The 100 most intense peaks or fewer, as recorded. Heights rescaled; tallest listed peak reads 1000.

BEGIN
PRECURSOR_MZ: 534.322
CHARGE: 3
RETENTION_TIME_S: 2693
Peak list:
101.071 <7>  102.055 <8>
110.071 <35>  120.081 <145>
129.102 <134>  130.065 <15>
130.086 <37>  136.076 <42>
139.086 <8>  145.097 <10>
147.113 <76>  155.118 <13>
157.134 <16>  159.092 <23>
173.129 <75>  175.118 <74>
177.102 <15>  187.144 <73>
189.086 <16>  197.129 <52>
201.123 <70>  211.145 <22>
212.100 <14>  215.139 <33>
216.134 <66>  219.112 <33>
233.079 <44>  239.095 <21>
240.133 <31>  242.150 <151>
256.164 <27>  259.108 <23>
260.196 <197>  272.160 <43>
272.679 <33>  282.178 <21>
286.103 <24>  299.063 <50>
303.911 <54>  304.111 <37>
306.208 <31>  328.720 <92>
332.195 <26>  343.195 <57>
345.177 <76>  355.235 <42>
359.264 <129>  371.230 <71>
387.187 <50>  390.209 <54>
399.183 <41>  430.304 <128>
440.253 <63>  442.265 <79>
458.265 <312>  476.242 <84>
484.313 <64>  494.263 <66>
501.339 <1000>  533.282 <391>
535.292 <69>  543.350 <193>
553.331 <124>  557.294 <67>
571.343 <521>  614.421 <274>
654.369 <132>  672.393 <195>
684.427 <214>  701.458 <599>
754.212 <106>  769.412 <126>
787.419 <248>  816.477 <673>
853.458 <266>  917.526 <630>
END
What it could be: {"ISKEILTDSIAAVLK": 0.99}
Mods: none
Monoisotopic mass: 1599.9447 Da
Share of listed intensity explained: 70%
Backbone bonds with an ion: 12 of 14
Precursor neutral mass: 1599.944 Da
Order not fixed by the main ion series: I1-S2, K3-E4
Marked peaks: 102.055: E immonium | 129.102: y1-H2O | 130.086: y1-NH3 | 147.113: y1 | 173.129: a2 | 187.144: LT-CO internal | 197.129: LT-H2O internal | 201.123: b2 | 215.139: LT internal | 216.134: SK internal | 242.150: AAV internal | 256.164: IAA internal | 260.196: y2 | 272.160: SIA internal | 286.103: TDS-H2O internal | 304.111: TDS internal | 343.195: SIAA internal | 345.177: SKE internal | 355.235: IAAV internal | 359.264: y3 | 371.230: KEI internal | 387.187: DSIA internal | 430.304: y4 | 440.253: b4-H2O | 458.265: b4 | 484.313: y5-NH3 | 494.263: b9^2 | 501.339: y5 | 543.350: a5 | 553.331: b5-H2O | 571.343: b5 | 614.421: y6 | 684.427: b6 | 701.458: y7 | 816.477: y8 | 917.526: y9

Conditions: Species: Polytomella sp. SAG 198.80. Sample conditions: strain: SAG 198.80; material: cells; medium: HBP medium with butyrate (1 gC/L); time: exponential growth phase. For digestion, trypsin was used. Spectrometer: Q Exactive HF.